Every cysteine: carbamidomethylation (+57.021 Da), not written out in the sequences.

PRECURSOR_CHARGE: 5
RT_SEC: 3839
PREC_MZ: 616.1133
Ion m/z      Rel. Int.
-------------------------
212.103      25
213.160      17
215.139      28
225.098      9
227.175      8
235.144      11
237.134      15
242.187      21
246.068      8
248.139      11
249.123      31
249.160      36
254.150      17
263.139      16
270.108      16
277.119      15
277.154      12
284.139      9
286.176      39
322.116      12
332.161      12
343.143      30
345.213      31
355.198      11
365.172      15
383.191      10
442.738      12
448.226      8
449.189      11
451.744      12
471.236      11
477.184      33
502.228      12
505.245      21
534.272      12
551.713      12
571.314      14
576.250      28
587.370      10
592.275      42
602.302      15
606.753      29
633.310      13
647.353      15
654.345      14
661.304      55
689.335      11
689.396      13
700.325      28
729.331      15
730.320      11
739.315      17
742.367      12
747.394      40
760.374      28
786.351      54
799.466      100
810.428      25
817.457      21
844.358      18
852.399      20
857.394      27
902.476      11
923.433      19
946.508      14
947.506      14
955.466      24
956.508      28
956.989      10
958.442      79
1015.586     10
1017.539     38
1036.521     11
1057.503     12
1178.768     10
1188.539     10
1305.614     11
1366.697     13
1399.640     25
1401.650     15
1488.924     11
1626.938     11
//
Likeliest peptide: ALSDHHVYLEGTLLKPNMVTAGHSCPTK
Conf.: 0.99
Competing matches: none
Monoisotopic mass: 3075.5270 Da; Share of listed intensity explained: 39%; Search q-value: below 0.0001; Observed mass: 3075.530 Da
Ion assignments: 254.150: b3-H2O, 332.161: MVT internal, 343.143: PNM internal, 345.213: y3, 365.172: y6 2+, 471.236: KPNM internal, 477.184: SDHH internal, 505.245: y4, 592.275: y5, 633.310: a6, 661.304: b6, 700.325: y13 2+, 729.331: y6, 742.367: b7-H2O, 760.374: b7, 786.351: y7, 857.394: y8, 923.433: b8, 956.508: y18 2+, 958.442: y9, 1036.521: b9, 1057.503: y10, 1188.539: y11, 1305.614: b12-H2O, 1399.640: y13

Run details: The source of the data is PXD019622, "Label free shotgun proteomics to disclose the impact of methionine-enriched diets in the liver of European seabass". This sample is of Dicentrarchus labrax origin. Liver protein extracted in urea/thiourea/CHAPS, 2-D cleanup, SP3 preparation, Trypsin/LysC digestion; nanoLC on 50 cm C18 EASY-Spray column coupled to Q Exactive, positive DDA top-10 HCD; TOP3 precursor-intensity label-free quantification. Recorded for this sample: material: liver; time: 85 days of feeding. Proteins were subjected to digestion with trypsin. The spectra were recorded on Q Exactive.